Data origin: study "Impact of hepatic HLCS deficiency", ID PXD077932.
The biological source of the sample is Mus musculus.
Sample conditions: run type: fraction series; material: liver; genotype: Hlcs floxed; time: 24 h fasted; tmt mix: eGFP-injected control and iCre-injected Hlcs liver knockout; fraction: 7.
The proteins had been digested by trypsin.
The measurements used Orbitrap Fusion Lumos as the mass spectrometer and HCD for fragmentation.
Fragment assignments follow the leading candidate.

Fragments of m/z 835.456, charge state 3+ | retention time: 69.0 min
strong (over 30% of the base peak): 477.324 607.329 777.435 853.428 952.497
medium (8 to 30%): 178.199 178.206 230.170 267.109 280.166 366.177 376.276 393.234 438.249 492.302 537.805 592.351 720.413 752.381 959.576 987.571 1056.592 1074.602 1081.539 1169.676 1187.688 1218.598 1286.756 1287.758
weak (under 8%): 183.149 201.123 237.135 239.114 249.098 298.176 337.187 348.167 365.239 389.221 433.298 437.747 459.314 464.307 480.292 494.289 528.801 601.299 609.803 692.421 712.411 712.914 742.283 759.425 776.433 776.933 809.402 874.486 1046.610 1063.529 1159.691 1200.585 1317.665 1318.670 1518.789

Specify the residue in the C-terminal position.
K = lysine.

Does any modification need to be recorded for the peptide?
Yes. Modification entry: a TMT 6/10/11-plex tag on the N-terminus, carbamidomethylation on C15 and a TMT 6/10/11-plex tag on K18.

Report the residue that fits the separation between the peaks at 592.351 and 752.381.
The interval measures 160.030 and matches cysteine (C) with carbamidomethylation, residue mass 160.031.

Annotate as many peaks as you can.
376.276 → y1 +K[+229.1629]
477.324 → y2 +T
592.351 → y3 +D
752.381 → y4 +C[+57.0215]
853.428 → y5 +T
952.497 → y6 +V
1081.539 → y7 +E
1218.598 → y8 +H
609.803 → y8++
1317.665 → y9 +V
393.234 → b1 +[+229.1629]-Y
492.302 → b2 +V
607.329 → b3 +D
720.413 → b4 +L
777.435 → b5 +G
874.486 → b6 +P
987.571 → b7 +I
1074.602 → b8 +S
1187.688 → b9 +L
1286.756 → b10 +V
712.411 → b11++ +H
776.933 → b12++ +E
459.314 → y2-H2O
1063.529 → y7-H2O
1200.585 → y8-H2O
759.425 → b5-H2O
1056.592 → b8-H2O
1169.676 → b9-H2O
365.239 → a1
464.307 → a2
692.421 → a4
959.576 → a7
1046.610 → a8
1159.691 → a9
201.123 → int. IS
237.135 → int. VH
239.114 → int. HE-CO
249.098 → int. HE-H2O
267.109 → int. HE
280.166 → int. PIS-H2O
298.176 → int. PIS
348.167 → int. VHE-H2O
366.177 → int. VHE
230.170 → intact tag
712.914 → b11++ isotope
1287.758 → b10 isotope
1318.670 → y9 isotope

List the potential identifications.
- [+229.1629]-YVDLGPISLVHEVTC[+57.0215]DTK[+229.1629] (confidence 0.99)

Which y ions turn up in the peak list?
y1, y2, y3, y4, y5, y6, y7, y8 and y9.

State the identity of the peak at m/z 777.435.
m/z 777.435: b5, the first 5 residues (YVDLG), charge 1+.

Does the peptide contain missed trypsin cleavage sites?
Zero missed sites.

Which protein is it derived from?
Cytochrome P450, family 2, subfamily c, polypeptide 67 (Cyp2c67, Q569X9), residues 358 to 375.